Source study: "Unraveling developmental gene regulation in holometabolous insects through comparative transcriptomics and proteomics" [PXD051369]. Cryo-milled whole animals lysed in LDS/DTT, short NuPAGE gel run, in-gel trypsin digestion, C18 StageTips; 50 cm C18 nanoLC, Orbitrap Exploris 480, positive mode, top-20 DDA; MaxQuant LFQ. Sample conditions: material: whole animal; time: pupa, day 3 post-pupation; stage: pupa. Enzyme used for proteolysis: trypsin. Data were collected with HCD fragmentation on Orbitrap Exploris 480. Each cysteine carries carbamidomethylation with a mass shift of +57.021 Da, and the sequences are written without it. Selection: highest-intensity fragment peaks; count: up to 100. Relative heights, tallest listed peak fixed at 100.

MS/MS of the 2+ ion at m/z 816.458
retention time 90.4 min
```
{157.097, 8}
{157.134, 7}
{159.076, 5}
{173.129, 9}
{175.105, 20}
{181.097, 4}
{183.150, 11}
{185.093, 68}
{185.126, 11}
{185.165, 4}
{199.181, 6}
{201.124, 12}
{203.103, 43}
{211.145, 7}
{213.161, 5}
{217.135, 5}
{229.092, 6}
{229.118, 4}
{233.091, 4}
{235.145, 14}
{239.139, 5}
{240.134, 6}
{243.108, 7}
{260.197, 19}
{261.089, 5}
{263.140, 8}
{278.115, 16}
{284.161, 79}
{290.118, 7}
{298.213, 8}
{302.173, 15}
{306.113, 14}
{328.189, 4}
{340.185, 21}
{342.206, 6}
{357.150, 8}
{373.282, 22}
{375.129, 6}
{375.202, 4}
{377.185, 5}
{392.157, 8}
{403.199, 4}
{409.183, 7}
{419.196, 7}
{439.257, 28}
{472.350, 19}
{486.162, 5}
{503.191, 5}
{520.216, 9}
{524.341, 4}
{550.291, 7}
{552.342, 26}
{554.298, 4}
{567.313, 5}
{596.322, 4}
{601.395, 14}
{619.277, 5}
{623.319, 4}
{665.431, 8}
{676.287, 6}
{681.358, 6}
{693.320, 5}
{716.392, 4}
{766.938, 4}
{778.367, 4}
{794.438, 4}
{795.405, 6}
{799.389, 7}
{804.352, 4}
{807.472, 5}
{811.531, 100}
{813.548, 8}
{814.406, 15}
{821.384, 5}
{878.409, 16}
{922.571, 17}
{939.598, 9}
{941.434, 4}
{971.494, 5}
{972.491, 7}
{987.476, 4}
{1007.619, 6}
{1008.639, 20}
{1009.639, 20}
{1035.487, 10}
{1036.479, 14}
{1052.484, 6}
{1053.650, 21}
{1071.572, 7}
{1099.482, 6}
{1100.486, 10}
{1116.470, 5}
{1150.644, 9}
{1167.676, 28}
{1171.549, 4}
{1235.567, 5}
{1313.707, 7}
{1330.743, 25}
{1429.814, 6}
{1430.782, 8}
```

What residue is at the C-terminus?
It is lysine (K).

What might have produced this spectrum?
TTVYNNQPIEVLIK - 0.99

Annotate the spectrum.
173.129 is internal TV-CO; 175.105 is a2; 183.150 is internal PI-CO; 185.093 is b2-H2O; 185.165 is internal VL-CO; 201.124 is internal TV; 203.103 is b2; 211.145 is internal PI; 213.161 is internal VL; 229.092 is internal NN; 229.118 is internal EV; 235.145 is internal VY-CO; 243.108 is internal NQ; 260.197 is y2; 263.140 is internal VY; 278.115 is internal YN; 284.161 is b3-H2O; 302.173 is b3; 340.185 is internal PIE; 342.206 is internal IEV; 373.282 is y3; 377.185 is internal VYN; 392.157 is internal YNN; 439.257 is internal PIEV; 472.350 is y4; 520.216 is internal YNNQ; 552.342 is internal PIEVL; 601.395 is y5; 676.287 is b6-NH3; 693.320 is b6; 804.352 is b7-NH3; 811.531 is y7; 821.384 is b7; 922.571 is y8-NH3; 939.598 is y8; 1150.644 is y10-NH3; 1167.676 is y10; 1313.707 is y11-NH3; 1330.743 is y11; 1429.814 is y12

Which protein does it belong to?
Bleomycin hydrolase (A0A8R2M3A8), residues 318 to 331 (not unique: other genes encoding it, 2).

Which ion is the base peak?
m/z 811.531 = y7; the last 7 residues (PIEVLIK), charge 1+.